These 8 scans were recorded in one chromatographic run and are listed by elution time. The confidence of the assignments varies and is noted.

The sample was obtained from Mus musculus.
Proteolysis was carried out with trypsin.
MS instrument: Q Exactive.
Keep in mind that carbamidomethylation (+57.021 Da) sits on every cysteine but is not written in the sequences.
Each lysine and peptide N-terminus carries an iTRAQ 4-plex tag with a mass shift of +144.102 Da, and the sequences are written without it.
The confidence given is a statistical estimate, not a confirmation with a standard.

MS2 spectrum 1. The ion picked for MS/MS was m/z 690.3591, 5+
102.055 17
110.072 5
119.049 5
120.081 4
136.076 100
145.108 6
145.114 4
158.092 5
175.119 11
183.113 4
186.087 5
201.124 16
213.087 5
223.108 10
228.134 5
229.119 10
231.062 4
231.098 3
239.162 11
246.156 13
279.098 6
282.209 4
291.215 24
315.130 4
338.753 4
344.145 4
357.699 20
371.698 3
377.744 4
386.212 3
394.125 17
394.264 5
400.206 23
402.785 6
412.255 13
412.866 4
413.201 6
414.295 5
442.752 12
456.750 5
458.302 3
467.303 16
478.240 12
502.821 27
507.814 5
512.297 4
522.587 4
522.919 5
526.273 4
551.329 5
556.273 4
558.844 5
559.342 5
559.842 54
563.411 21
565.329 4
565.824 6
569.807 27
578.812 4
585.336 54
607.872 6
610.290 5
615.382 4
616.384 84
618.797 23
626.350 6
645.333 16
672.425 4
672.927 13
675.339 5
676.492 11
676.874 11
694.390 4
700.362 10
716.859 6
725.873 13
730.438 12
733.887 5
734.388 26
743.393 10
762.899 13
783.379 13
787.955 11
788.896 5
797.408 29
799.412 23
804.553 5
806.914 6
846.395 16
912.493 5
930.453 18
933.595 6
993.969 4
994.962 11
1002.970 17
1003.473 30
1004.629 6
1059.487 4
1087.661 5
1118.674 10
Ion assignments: 102.055 (E immonium) | 136.076 (Y immonium) | 145.108 (intact tag) | 158.092 (internal NA-CO) | 186.087 (internal NA) | 201.124 (internal DL-CO) | 228.134 (internal LN) | 229.119 (internal DL) | 231.062 (internal DD) | 279.098 (internal YD) | 282.209 (y2(2+)) | 291.215 (y1) | 315.130 (internal NAE) | 338.753 (y3(2+)) | 344.145 (internal DDI) | 377.744 (b5(2+)) | 394.125 (internal YDD) | 394.264 (y4-NH3(2+)) | 402.785 (y4(2+)) | 412.255 (b6-H3PO4(2+)) | 412.866 (b9(3+)) | 413.201 (b9(3+) M+1) | 414.295 (b2) | 458.302 (y5-H2O(2+)) | 467.303 (y5(2+)) | 502.821 (y6(2+)) | 512.297 (b8-H3PO4(2+)) | 522.587 (b12(3+)) | 522.919 (b12(3+) M+1) | 551.329 (y7-NH3(2+)) | 559.842 (y7(2+)) | 563.411 (y2) | 569.807 (b9-H3PO4(2+)) | 607.872 (y8-NH3(2+)) | 610.290 (b9-NH3(2+)) | 616.384 (y8(2+)) | 618.797 (b9(2+)) | 626.350 (b10-H3PO4(2+)) | 672.927 (y9(2+)) | 675.339 (b10(2+)) | 676.492 (y3) | 676.874 (b11-H3PO4(2+)) | 716.859 (b11-H2O(2+)) | 730.438 (y10(2+)) | 734.388 (b12-H3PO4(2+)) | 762.899 (b13-H3PO4(2+)) | 783.379 (b12(2+)) | 787.955 (y11(2+)) | 804.553 (y4) | 846.395 (b14-H2O(2+)) | 933.595 (y5) | 1002.970 (b17-H3PO4(2+)) | 1003.473 (b17-H3PO4(2+) M+1) | 1004.629 (y6) | 1118.674 (y7)
Best hit: LRPSRS(+79.97)AEDLTDGSYDDILNAEQLKK via the M+1 peak
Probability: 85%
Could also be: LRPS(+79.97)RSAEDLTDGSYDDILNAEQLKK via the M+1 peak, 10%
Localization is not certain.
Molecular formula: C136[13C]9H241N39[15N]3O52P
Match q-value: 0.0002
Protein: Armadillo repeat-containing protein 10 (Armc10, Q9D0L7)
Position in protein: 38-63

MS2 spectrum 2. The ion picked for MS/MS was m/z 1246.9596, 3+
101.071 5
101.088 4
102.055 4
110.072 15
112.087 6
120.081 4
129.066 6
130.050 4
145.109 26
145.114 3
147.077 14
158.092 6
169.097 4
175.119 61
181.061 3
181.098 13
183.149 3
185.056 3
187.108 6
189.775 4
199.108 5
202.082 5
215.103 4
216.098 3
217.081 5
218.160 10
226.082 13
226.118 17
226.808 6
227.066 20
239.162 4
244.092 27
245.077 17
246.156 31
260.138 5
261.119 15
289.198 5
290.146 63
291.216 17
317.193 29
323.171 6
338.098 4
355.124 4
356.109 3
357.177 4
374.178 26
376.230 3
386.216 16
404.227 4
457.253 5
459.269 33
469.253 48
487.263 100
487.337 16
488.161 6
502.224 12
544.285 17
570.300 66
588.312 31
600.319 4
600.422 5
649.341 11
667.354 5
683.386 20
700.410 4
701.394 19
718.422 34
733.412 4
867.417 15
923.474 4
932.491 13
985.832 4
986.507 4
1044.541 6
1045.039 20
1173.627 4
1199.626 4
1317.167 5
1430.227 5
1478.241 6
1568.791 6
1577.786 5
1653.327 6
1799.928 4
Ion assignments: 101.071 (Q immonium) | 102.055 (E immonium) | 112.087 (R-NH3 immonium) | 145.109 (intact tag) | 158.092 (y1-NH3) | 175.119 (y1) | 202.082 (internal GGS) | 216.098 (internal TGG) | 218.160 (a1) | 246.156 (b1) | 289.198 (a2) | 290.146 (y2) | 317.193 (b2) | 323.171 (internal PPQ) | 376.230 (a3) | 386.216 (y6(2+)) | 404.227 (b3) | 487.263 (b4-H3PO4) | 502.224 (y4) | 733.412 (y13(2+)) | 923.474 (y17-H2O(2+)) | 932.491 (y17(2+)) | 1045.039 (y19(2+)) | 1317.167 (y25(2+)) | 1478.241 (y28(2+)) | 1568.791 (y30-NH3(2+))
Best hit: TAST(+79.97)PTPPQTGGSLEPQPN(+0.98)GESPQVAVIIRPDDR via the M+1 peak
Probability: 85%
Molecular formula: C153[13C]3H254N44[15N]O59P
Protein: Eukaryotic translation initiation factor 4 gamma 1 (Eif4g1, Q6NZJ6)
Position in protein: 209-242

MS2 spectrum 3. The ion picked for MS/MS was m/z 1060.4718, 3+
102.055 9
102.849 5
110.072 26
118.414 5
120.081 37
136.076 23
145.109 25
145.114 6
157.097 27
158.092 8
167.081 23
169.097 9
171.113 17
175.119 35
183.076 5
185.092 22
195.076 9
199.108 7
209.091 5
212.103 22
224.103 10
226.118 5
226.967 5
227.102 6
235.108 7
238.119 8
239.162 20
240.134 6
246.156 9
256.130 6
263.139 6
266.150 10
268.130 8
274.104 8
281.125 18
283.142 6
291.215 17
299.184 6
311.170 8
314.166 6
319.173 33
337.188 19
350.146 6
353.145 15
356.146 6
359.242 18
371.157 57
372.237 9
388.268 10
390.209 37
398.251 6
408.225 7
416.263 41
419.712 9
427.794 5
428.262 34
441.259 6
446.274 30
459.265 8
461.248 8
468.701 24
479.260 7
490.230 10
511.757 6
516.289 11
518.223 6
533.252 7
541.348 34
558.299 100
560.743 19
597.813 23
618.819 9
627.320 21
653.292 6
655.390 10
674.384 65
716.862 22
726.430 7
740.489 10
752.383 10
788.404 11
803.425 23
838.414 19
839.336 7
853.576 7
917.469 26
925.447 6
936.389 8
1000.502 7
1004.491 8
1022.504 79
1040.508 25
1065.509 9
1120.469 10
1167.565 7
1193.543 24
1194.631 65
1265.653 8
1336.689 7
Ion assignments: 102.055 (E immonium) | 120.081 (F immonium) | 136.076 (Y immonium) | 145.109 (intact tag) | 157.097 (internal PS-CO) | 158.092 (y1-NH3) | 167.081 (internal PS-H2O) | 169.097 (internal PA) | 171.113 (internal PT-CO) | 175.119 (y1) | 185.092 (internal PS) | 199.108 (internal PT) | 209.091 (internal EP-H2O) | 212.103 (internal PN) | 227.102 (internal EP) | 238.119 (internal PTG-H2O) | 240.134 (internal PAA) | 246.156 (b1) | 256.130 (internal PTG) | 274.104 (internal TGD) | 314.166 (y7-H3PO4(2+)) | 319.173 (y3) | 359.242 (b2) | 371.157 (internal PTGD) | 390.209 (y4) | 419.712 (y9-H3PO4(2+)) | 428.262 (b3-H2O) | 446.274 (b3) | 461.248 (y5) | 468.701 (y9(2+)) | 511.757 (y11-H3PO4(2+)) | 518.223 (internal PTGDF) | 541.348 (b4-H2O) | 558.299 (y6) | 560.743 (y11(2+)) | 627.320 (y7-H3PO4) | 674.384 (b5) | 803.425 (b6) | 838.414 (y9-H3PO4) | 839.336 (y8) | 917.469 (b7) | 925.447 (y10-H3PO4) | 936.389 (y9) | 1000.502 (b8-CH4SO) | 1022.504 (y11-H3PO4) | 1120.469 (y11) | 1193.543 (b9)
Best hit: TISIDENM(+15.99)EPSPTGDFYPSPNS(+79.97)PAAGSR via the M+2 peak
Probability: 99%
Molecular formula: C129[13C]3H202N34[15N]O52PS
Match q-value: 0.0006

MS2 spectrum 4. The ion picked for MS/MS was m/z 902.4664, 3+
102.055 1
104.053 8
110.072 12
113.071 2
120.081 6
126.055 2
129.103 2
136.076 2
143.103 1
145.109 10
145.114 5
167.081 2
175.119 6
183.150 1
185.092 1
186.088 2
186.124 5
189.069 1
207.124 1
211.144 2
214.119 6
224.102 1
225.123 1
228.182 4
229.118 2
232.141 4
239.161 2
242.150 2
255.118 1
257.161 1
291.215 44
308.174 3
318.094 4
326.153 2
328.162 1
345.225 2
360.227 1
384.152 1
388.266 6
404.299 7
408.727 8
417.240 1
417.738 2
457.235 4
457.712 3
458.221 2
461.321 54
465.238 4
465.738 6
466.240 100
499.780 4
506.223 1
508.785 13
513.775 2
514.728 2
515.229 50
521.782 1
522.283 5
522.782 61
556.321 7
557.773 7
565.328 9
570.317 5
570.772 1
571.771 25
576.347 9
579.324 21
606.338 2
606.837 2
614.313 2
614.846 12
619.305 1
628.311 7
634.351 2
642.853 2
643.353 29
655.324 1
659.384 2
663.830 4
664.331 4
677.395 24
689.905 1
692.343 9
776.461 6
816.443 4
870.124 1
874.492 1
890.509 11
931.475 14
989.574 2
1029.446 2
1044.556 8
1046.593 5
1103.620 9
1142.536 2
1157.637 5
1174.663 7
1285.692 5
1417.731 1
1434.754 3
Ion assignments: 104.053 (M immonium) | 145.109 (intact tag) | 186.088 (internal AGG) | 186.124 (internal VN-CO) | 214.119 (internal VN) | 229.118 (internal DL) | 242.150 (internal LAG) | 291.215 (y1) | 328.162 (internal GGVN) | 404.299 (y2) | 408.727 (b5-H3PO4(2+)) | 457.712 (b5(2+)) | 461.321 (y3) | 466.240 (b6-H3PO4(2+)) | 506.223 (b6-H2O(2+)) | 515.229 (b6(2+)) | 522.782 (b7-H3PO4(2+)) | 571.771 (b7(2+)) | 576.347 (y4) | 579.324 (b8-H3PO4(2+)) | 614.846 (b9-H3PO4(2+)) | 619.305 (b8-H2O(2+)) | 628.311 (b8(2+)) | 643.353 (b10-H3PO4(2+)) | 655.324 (b9-NH3(2+)) | 659.384 (y5-H2O) | 663.830 (b9(2+)) | 664.331 (b9(2+) M+1) | 677.395 (y5) | 692.343 (b10(2+)) | 776.461 (y6) | 816.443 (b5-H3PO4) | 890.509 (y7) | 931.475 (b6-H3PO4) | 989.574 (y8) | 1029.446 (b6) | 1044.556 (b7-H3PO4) | 1046.593 (y9) | 1103.620 (y10) | 1142.536 (b7) | 1157.637 (b8-H3PO4) | 1174.663 (y11) | 1285.692 (b10-H3PO4)
Best hit: T(+79.97)KSNDDLLAGM(+15.99)AGGVNVTN(+0.98)GIK via the M+1 peak
Probability: 90%
Molecular formula: C102[13C]9H191N29[15N]3O41PS
Protein: Cytospin-A (Specc1l, Q2KN98)
Position in protein: 52-73

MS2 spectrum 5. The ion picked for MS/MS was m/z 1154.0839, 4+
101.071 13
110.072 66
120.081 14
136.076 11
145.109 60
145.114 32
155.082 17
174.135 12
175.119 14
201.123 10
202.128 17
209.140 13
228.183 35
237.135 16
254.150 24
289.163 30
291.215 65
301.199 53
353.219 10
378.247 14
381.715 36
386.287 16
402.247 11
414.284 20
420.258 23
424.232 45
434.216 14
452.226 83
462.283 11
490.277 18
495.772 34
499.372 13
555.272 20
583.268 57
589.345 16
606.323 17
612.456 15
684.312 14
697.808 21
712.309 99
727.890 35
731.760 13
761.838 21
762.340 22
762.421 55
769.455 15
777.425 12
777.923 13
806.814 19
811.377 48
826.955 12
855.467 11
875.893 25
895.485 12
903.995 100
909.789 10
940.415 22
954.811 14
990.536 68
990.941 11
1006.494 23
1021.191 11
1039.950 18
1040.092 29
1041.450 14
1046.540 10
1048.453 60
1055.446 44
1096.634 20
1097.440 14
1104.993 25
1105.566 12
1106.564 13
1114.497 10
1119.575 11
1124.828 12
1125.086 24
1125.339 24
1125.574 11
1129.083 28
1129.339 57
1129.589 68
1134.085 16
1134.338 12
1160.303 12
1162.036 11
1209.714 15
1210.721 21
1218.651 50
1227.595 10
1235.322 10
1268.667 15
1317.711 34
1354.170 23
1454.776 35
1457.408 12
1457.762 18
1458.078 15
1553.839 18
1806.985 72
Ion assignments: 101.071 (Q immonium) | 110.072 (H immonium) | 136.076 (Y immonium) | 145.109 (intact tag) | 155.082 (internal PG) | 174.135 (a1) | 202.128 (b1) | 209.140 (internal VH-CO) | 237.135 (internal VH) | 254.150 (internal PGV) | 289.163 (b2) | 291.215 (y1) | 353.219 (internal PGVV) | 381.715 (y5(2+)) | 386.287 (internal LK) | 402.247 (y2-H2O) | 420.258 (y2) | 424.232 (a3) | 434.216 (b3-H2O) | 452.226 (b3) | 490.277 (internal PGVVH) | 495.772 (y7(2+)) | 499.372 (internal ILK) | 555.272 (a4) | 583.268 (b4) | 589.345 (internal PGVVHV) | 606.323 (y4) | 612.456 (internal LILK) | 684.312 (a5) | 697.808 (b11-H3PO4(2+)) | 712.309 (b5) | 727.890 (y11(2+)) | 761.838 (b12-H3PO4(2+)) | 762.340 (b12-H3PO4(2+) M+1) | 762.421 (y5) | 777.425 (y12(2+)) | 777.923 (y12(2+) M+1) | 806.814 (y19(3+)) | 811.377 (b6) | 826.955 (y13(2+)) | 855.467 (y14(2+)) | 875.893 (b14-H3PO4(2+)) | 895.485 (y15-NH3(2+)) | 903.995 (y15(2+)) | 940.415 (b7) | 990.536 (y7) | 990.941 (b16-H3PO4(2+)) | 1040.092 (y16(2+)) | 1048.453 (b17-H3PO4(2+)) | 1055.446 (b8) | 1096.634 (y17(2+)) | 1097.440 (b17(2+)) | 1104.993 (b18-H3PO4(2+)) | 1105.566 (y8) | 1106.564 (y8 M+1) | 1129.083 (parent-H3PO4(4+)) | 1129.339 (parent-H3PO4(4+) M+1) | 1129.589 (parent-H3PO4(4+) M+2) | 1209.714 (y19(2+)) | 1218.651 (y9) | 1317.711 (y10) | 1354.170 (b21-H3PO4(2+)) | 1454.776 (y11) | 1553.839 (y12) | 1806.985 (y15)
Best hit: GSYMEVEDNRS(+79.97)QVETEDLILKPGVVHVIDIDRGEEK via the M+2 peak
Probability: 99%
Molecular formula: C187[13C]9H321N51[15N]3O69PS
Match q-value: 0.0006
Protein: Aquaporin-4 (Aqp4, P55088)
Position in protein: 275-310

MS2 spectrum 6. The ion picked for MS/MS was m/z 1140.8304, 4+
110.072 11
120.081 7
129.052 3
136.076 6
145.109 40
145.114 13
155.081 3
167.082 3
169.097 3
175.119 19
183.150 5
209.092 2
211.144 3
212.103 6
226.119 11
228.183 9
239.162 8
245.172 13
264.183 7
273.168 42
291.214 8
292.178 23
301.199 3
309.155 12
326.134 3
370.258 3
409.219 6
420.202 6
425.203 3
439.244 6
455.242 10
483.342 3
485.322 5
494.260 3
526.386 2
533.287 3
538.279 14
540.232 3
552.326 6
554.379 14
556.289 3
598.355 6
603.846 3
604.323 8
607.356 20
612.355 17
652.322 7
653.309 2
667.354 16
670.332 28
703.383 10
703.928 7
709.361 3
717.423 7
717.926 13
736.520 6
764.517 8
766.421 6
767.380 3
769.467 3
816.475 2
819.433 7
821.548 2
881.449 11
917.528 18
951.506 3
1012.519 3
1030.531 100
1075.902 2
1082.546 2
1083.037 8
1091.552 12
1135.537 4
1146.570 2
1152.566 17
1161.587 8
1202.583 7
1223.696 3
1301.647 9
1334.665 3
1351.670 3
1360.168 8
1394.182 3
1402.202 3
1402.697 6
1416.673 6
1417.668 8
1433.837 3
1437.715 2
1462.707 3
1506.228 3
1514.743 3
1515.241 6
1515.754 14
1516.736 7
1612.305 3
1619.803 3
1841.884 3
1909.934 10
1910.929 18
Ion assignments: 120.081 (F immonium) | 136.076 (Y immonium) | 145.109 (intact tag) | 175.119 (y1) | 264.183 (a1) | 292.178 (b1) | 420.202 (y3) | 455.242 (b2) | 483.342 (internal KPI) | 533.287 (y4) | 538.279 (b3-H2O) | 554.379 (internal PIAK) | 556.289 (b3) | 603.846 (b8-NH3(2+)) | 604.323 (y5) | 612.355 (b8(2+)) | 652.322 (b4-H2O) | 653.309 (b4-NH3) | 670.332 (b4) | 717.423 (b10(2+)) | 717.926 (b10(2+) M+1) | 764.517 (internal PIAKPI) | 767.380 (b5) | 816.475 (y7) | 917.528 (y8) | 951.506 (b7) | 1161.587 (y10) | 1223.696 (b8) | 1351.670 (y24-NH3(2+)) | 1360.168 (y24(2+)) | 1433.837 (b10)
Best hit: FYTNPIAKPIPQT(+79.97)PESVGNKNNSSSNVEDTIVALNMR via the M+2 peak
Probability: 35%
Could also be: FYTNPIAKPIPQT(+79.97)PESVGNKNNSSSN(+0.98)VEDTIVALNMR via the M+1 peak, 15%; FYTNPIAKPIPQT(+79.97)PESVGN(+0.98)KNNSSSNVEDTIVALNMR via the M+1 peak, 10%; FYTNPIAKPIPQT(+79.97)PESVGNKNN(+0.98)SSSNVEDTIVALNMR via the M+1 peak, 10%
Either deamidation, or the instrument picked a heavier isotope.

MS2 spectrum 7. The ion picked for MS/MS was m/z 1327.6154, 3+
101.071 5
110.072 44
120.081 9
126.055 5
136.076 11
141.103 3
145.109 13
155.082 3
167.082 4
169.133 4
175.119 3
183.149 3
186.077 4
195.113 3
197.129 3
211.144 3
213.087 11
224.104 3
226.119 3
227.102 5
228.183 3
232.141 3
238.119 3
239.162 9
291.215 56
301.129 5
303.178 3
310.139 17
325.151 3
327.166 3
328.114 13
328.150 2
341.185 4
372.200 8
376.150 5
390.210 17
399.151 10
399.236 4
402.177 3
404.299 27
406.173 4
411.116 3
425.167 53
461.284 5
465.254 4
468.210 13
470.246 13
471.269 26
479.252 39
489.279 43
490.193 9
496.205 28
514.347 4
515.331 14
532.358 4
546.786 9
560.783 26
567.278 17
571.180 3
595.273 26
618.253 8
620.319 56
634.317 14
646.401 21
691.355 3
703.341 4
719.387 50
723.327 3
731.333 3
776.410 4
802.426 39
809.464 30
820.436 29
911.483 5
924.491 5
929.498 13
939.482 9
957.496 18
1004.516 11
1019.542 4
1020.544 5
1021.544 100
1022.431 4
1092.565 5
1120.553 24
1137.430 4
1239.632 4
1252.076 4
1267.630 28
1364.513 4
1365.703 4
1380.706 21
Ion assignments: 101.071 (Q immonium) | 110.072 (H immonium) | 120.081 (F immonium) | 136.076 (Y immonium) | 145.109 (intact tag) | 169.133 (internal VP-CO) | 183.149 (internal LP-CO) | 195.113 (internal PP) | 197.129 (internal VP) | 211.144 (internal LP) | 213.087 (internal PD) | 291.215 (y1) | 301.129 (internal HY) | 303.178 (b2) | 310.139 (internal PPD) | 328.114 (internal PDD) | 372.200 (b3-H2O) | 376.150 (internal PDY) | 390.210 (b3) | 399.151 (internal PDDA) | 402.177 (internal THY) | 404.299 (y2) | 406.173 (internal YNQ) | 425.167 (internal PPDD) | 461.284 (a4) | 470.246 (b8-H2O(2+)) | 471.269 (b4-H2O) | 479.252 (b8(2+)) | 489.279 (b4) | 490.193 (internal PDYN) | 496.205 (internal PPDDA) | 514.347 (y3-H2O) | 515.331 (y3-NH3) | 532.358 (y3) | 560.783 (b9(2+)) | 595.273 (internal PPDDAV) | 618.253 (internal PDYNQ) | 620.319 (b5) | 634.317 (b10(2+)) | 646.401 (y4) | 719.387 (b6) | 731.333 (internal PDYNQL) | 802.426 (b7-H2O) | 809.464 (y5) | 820.436 (b7) | 924.491 (y6) | 929.498 (a8) | 939.482 (b8-H2O) | 957.496 (b8) | 1004.516 (y7-NH3) | 1021.544 (y7) | 1092.565 (a9) | 1120.553 (b9) | 1239.632 (a10) | 1267.630 (b10) | 1365.703 (y11) | 1380.706 (b11)
Best hit: GTSVMVTHYFLPPDDAVQS(+79.97)DDDSGTVPDYNQLK via the M+1 peak
Probability: 80%
Could also be: GTSVMVTHYFLPPDDAVQSDDDS(+79.97)GTVPDYNQLK via the M+1 peak, 10%; GTSVMVTHYFLPPDDAVQSDDDSGT(+79.97)VPDYNQLK via the M+1 peak, 5%
Localization is not certain.
Protein: Host cell factor 1 (Hcfc1, Q61191)
Position in protein: 1830-1862

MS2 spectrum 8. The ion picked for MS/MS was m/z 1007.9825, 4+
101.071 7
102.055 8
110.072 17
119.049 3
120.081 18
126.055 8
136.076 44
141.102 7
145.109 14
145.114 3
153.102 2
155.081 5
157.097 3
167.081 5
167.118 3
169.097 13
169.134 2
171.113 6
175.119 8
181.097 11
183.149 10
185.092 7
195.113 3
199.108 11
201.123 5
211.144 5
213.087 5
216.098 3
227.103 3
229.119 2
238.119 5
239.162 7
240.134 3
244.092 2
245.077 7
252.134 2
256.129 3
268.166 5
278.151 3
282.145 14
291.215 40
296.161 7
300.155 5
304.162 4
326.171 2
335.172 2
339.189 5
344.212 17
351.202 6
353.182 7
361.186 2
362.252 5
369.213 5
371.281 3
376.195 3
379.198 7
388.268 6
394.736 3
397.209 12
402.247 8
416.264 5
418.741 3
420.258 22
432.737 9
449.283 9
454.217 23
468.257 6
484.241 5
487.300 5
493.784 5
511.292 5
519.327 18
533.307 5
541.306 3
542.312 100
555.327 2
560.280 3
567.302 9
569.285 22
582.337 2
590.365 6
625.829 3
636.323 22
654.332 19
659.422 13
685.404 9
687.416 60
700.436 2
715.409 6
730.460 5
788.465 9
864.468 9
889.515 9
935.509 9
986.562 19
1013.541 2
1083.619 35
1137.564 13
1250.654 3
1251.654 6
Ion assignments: 102.055 (E immonium) | 110.072 (H immonium) | 136.076 (Y immonium) | 141.102 (internal PA-CO) | 145.109 (intact tag) | 157.097 (internal SP-CO) | 167.081 (internal SP-H2O) | 167.118 (internal PP-CO) | 169.097 (internal PA) | 171.113 (internal AV) | 181.097 (internal PT-H2O) | 183.149 (internal PL-CO) | 185.092 (internal SP) | 195.113 (internal PP) | 199.108 (internal PT) | 201.123 (internal LS) | 211.144 (internal PL) | 216.098 (internal TN) | 229.119 (internal DL) | 245.077 (internal DE) | 268.166 (internal PAV) | 278.151 (internal PPT-H2O) | 282.145 (internal PTT-H2O) | 291.215 (y1) | 296.161 (internal PPT) | 300.155 (internal PTT) | 339.189 (b2) | 344.212 (y5(2+)) | 369.213 (internal SPLA) | 376.195 (b6(2+)) | 394.736 (y6(2+)) | 397.209 (internal PPTT) | 402.247 (y2-H2O) | 420.258 (y2) | 432.737 (b7(2+)) | 454.217 (b3) | 468.257 (b8(2+)) | 484.241 (internal PLASD) | 493.784 (y8(2+)) | 519.327 (y3) | 533.307 (y9-H2O(2+)) | 542.312 (y9(2+)) | 560.280 (b10-H2O(2+)) | 567.302 (b4) | 569.285 (b10(2+)) | 590.365 (y4) | 625.829 (b11(2+)) | 636.323 (b5-H2O) | 654.332 (b5) | 687.416 (y5) | 788.465 (y6) | 864.468 (b7) | 889.515 (y7) | 935.509 (b8) | 986.562 (y8) | 1083.619 (y9) | 1137.564 (b10) | 1250.654 (b11) | 1251.654 (b11 M+1)
Best hit: GHDLSPLASDILTNTS(+79.97)GSM(+15.99)DEGDDYLPPTTPAVEK via the M+1 peak
Probability: 30%
Could also be: GHDLSPLASDILTNTSGS(+79.97)M(+15.99)DEGDDYLPPTTPAVEK via the M+1 peak, 25%; GHDLSPLASDILT(+79.97)NTSGSM(+15.99)DEGDDYLPPTTPAVEK via the M+1 peak, 20%; GHDLSPLASDILTNT(+79.97)SGSM(+15.99)DEGDDYLPPTTPAVEK via the M+1 peak, 15%
Localization is not certain.
Protein: Microtubule-associated protein 2 (Map2, P20357)
Position in protein: 722-756